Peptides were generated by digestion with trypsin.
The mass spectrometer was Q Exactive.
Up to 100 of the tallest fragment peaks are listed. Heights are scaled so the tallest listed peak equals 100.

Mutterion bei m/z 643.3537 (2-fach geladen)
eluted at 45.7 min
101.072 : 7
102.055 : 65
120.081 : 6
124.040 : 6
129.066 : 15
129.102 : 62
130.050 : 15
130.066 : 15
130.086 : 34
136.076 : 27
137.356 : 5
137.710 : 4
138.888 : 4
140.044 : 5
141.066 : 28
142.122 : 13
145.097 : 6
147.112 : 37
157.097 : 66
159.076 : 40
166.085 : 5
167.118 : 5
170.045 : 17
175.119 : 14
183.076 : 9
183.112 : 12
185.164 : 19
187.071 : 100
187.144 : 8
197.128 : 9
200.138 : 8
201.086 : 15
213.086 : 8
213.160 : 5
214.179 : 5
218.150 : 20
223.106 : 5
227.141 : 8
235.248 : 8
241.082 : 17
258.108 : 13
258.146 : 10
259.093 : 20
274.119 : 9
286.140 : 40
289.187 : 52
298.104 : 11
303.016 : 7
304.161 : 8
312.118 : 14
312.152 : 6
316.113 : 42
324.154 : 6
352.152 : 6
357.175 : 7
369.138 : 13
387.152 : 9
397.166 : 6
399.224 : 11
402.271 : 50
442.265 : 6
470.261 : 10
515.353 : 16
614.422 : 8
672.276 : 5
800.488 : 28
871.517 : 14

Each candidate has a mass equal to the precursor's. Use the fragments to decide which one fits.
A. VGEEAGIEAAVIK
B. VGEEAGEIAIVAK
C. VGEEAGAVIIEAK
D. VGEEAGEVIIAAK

VGEEAGEVIIAAK (D).

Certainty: firm, 99%
Peak identities:
- y1, 147.112
- y2, 218.150
- y3, 289.187
- y4, 402.271
- y5, 515.353
- y6, 614.422
- y8, 800.488
- y9, 871.517
- b2, 157.097
- b3, 286.140
- b7, 672.276
- y1-NH3, 130.086
- y2-H2O, 200.138
- b4-H2O, 397.166
- a2, 129.102
- a3, 258.146
- int(EAG), 258.108
- int(GEE-H2O), 298.104
- int(GEE), 316.113
- int(AGEV), 357.175
- int(GEEA), 387.152
- int(GEVI), 399.224
- imm. E, 102.055